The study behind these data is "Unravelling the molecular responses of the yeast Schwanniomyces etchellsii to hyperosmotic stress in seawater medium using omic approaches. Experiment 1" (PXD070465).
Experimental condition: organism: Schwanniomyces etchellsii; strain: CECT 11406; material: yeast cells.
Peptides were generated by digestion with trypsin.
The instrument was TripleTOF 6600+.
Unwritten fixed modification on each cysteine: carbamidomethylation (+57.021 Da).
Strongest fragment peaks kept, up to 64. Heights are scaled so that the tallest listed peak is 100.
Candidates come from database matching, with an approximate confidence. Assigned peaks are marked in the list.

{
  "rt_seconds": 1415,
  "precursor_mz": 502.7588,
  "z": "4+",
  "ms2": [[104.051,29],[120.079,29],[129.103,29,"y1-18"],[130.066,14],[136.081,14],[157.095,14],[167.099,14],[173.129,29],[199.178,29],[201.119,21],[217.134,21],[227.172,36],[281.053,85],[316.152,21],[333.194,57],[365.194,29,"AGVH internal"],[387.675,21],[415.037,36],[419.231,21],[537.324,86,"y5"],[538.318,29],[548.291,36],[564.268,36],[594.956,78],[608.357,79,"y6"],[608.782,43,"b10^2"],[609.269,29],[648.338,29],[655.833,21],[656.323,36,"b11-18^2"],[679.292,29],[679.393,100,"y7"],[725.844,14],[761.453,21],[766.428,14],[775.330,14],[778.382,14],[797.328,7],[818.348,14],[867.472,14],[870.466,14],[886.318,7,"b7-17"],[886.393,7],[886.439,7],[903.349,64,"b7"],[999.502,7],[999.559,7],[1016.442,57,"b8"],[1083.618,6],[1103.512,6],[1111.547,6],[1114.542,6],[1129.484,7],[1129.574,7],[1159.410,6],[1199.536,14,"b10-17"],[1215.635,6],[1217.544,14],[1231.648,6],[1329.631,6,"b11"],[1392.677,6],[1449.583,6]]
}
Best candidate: KHDYDDELLSLAAGVHPK, probability 0.90
Chemical formula: C89H138N24O29
Cleavages seen: 6 of 17
Residues whose order the peaks leave open: K1-E7, L9-S10, G14-K18